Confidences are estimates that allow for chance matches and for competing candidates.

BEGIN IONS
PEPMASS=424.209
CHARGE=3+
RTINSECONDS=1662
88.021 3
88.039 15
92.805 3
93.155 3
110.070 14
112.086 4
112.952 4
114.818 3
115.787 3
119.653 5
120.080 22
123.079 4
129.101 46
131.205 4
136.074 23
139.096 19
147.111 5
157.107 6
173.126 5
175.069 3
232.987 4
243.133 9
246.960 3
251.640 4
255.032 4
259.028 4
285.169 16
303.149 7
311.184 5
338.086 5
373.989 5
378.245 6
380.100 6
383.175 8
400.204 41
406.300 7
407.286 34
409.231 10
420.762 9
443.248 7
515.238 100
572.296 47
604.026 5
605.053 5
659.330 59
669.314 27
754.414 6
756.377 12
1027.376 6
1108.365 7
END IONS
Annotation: 409.231 y3 +RSF; 572.296 y4 +Y; 659.330 y5 +S; 756.377 y6 +P; 285.169 b2 +RQ; 400.204 b3 +D; 515.238 b4 +D; 383.175 b3-NH3; 88.039 imm(D); 120.080 imm(F); 136.074 imm(Y)
Plausible peptides:
#1 RQDDPSYRSF, almost certain, 99%
Modifications: none | Matched intensity: 53% | Bonds covered: 6 of 9 | Protein match: Catenin beta-1 (CTNNB1, P35222) | Precursor neutral mass: 1269.605 Da | Residues whose order the peaks leave open: R1-Q2, R8-F10

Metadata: Taxonomy: Homo sapiens. Experimental condition: material: leukemic blasts; clinical group: acute myeloid leukemia; extract: MHC class I peptides. No protease was used to prepare these peptides. The mass spectrometer was Q Exactive HF.